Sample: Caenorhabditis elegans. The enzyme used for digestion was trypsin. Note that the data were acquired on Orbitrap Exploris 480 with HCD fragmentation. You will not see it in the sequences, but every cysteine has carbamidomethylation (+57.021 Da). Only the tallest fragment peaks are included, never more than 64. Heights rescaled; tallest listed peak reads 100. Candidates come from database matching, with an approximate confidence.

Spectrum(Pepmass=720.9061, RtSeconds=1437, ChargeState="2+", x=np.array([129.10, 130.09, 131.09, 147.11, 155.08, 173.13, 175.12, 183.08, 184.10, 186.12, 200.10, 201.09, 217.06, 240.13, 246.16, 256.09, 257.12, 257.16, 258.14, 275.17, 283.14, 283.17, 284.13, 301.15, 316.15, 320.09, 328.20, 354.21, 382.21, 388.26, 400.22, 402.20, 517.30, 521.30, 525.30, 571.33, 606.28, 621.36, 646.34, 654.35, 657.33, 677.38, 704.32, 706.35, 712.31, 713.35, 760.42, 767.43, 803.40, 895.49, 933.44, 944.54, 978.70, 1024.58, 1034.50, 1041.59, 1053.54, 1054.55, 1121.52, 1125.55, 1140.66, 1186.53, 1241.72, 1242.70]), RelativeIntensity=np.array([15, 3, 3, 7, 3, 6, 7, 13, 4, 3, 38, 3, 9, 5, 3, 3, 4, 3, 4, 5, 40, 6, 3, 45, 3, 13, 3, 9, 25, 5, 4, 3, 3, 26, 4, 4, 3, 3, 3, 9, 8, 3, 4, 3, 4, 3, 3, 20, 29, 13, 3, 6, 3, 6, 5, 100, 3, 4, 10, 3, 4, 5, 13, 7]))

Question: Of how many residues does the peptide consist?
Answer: Its length is 13 residues.

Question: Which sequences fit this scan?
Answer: AQTVPGKLEEIQK
Match confidence: 0.99

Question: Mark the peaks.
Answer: y1 (147.11); y2 (275.17); y3 (388.26); y4 (517.30); y5 (646.34); y8 (944.54); y9 (1041.59); y9++ (521.30); y10 (1140.66); y11 (1241.72); y11++ (621.36); b2 (200.10); b3 (301.15); b4 (400.22); b10 (1053.54); y1-H2O (129.10); y1-NH3 (130.09); y2-H2O (257.16); y2-NH3 (258.14); y9-NH3 (1024.58); b2-NH3 (183.08); b3-H2O (283.14); b3-NH3 (284.13); b4-H2O (382.21); int. PG (155.08); int. GK (186.12); int. PGK (283.17); int. PGKLEE (654.35); b10 isotope (1054.55)

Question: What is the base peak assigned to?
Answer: m/z 1041.59, ion y9, the last 9 residues (PGKLEEIQK), charge 1+.

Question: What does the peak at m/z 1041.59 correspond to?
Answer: Identity of m/z 1041.59: y9 - the last 9 residues (PGKLEEIQK), charge 1+.

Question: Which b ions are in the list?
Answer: b2, b3, b4 and b10.